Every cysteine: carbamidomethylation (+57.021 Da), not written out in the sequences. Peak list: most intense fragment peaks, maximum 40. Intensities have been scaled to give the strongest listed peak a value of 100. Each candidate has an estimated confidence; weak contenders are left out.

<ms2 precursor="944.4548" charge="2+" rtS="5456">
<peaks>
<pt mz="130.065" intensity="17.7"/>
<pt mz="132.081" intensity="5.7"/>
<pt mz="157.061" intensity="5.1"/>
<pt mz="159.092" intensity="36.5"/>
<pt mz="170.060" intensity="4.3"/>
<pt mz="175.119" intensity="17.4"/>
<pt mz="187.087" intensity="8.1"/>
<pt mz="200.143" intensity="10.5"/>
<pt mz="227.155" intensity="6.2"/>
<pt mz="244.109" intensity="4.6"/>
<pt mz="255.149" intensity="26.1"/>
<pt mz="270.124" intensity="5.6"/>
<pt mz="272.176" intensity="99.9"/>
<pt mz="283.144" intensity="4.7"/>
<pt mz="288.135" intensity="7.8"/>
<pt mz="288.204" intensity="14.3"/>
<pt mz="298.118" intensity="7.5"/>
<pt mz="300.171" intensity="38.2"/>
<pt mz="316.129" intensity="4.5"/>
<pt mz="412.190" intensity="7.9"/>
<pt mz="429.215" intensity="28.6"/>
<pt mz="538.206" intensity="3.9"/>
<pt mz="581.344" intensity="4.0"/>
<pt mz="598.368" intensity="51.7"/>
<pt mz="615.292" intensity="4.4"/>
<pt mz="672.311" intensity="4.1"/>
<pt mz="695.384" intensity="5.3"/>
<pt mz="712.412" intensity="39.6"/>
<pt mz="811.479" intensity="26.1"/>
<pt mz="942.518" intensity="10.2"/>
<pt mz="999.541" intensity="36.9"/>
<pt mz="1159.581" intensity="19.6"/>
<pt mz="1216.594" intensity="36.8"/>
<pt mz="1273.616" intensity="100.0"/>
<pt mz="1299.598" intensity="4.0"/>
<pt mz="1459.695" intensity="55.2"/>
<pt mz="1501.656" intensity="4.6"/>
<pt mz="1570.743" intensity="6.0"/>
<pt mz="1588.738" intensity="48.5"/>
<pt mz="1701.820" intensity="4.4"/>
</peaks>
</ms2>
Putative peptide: WIEWGGCGMVNPNVLR - near certain
Mods: only the fixed ones | Calculated monoisotopic mass: 1886.8920 Da | Precursor mass error: +1.6 ppm | Matched intensity: 85% | Bonds covered: 13 of 15 | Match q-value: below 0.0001
Annotation: {"y1": 175.119, "y2": 288.204, "y5": 598.368, "y6": 712.412, "y7": 811.479, "y8": 942.518, "y9": 999.541, "y10": 1159.581, "y11": 1216.594, "y12": 1273.616, "y13": 1459.695, "y14": 1588.738, "y15": 1701.820, "b2": 300.171, "b3": 429.215, "b4": 615.292, "b5": 672.311, "y5-NH3": 581.344, "y6-NH3": 695.384, "a2": 272.176, "internal-WG": 244.109, "internal-EW-CO": 288.135, "internal-EW-H2O": 298.118, "internal-EW": 316.129, "immonium W": 159.092}

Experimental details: Organism of origin: Microbacterium sp. Conditions of this sample: strain: HG3. Proteolysis was carried out with trypsin. The measurements were made on Q Exactive HF.